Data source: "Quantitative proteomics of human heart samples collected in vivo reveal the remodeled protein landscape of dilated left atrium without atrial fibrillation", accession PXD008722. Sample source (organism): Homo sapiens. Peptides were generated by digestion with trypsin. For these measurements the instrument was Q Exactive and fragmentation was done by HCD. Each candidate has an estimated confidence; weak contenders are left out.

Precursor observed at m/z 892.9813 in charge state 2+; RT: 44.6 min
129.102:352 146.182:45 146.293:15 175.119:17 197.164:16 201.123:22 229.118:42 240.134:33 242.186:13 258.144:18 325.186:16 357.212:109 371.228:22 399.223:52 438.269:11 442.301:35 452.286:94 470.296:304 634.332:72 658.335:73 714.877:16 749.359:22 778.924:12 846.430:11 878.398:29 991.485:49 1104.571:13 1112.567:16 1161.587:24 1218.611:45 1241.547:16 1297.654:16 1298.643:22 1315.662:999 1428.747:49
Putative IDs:
  VEKIPGGIIEDSC(cam)VLR (99%)
Mods: carbamidomethylation on C13; Chemical formula: C77H133N21O25S; Monoisotopic mass: 1783.9502 Da; Cleavages seen: 11 of 15; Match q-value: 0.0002; Protein: T-complex protein 1 subunit gamma (CCT3, P49368); Position in protein: 201-216; Protein's organism: Homo sapiens; Neutral mass: 1783.948 Da; Stretches of unproven order: V1-E2, S12-L15
Annotation:
129.102 352 unknown
146.182 45 unknown
146.293 15 unknown
175.119 17 y1
197.164 16 unknown
201.123 22 a2
229.118 42 b2
240.134 33 internal-EK-18
242.186 13 internal-KI
258.144 18 internal-EK
325.186 16 internal-IPGG
357.212 109 b3
371.228 22 internal-EKI
399.223 52 unknown
438.269 11 internal-PGGII
442.301 35 a4
452.286 94 b4-18
470.296 304 b4
634.332 72 y5
658.335 73 y12^2+
714.877 16 y13^2+
749.359 22 y6
778.924 12 y14^2+
846.430 11 unknown
878.398 29 y7
991.485 49 y8
1104.571 13 y9
1112.567 16 unknown
1161.587 24 y10
1218.611 45 y11
1241.547 16 unknown
1297.654 16 y12-18
1298.643 22 y12-17
1315.662 999 y12
1428.747 49 y13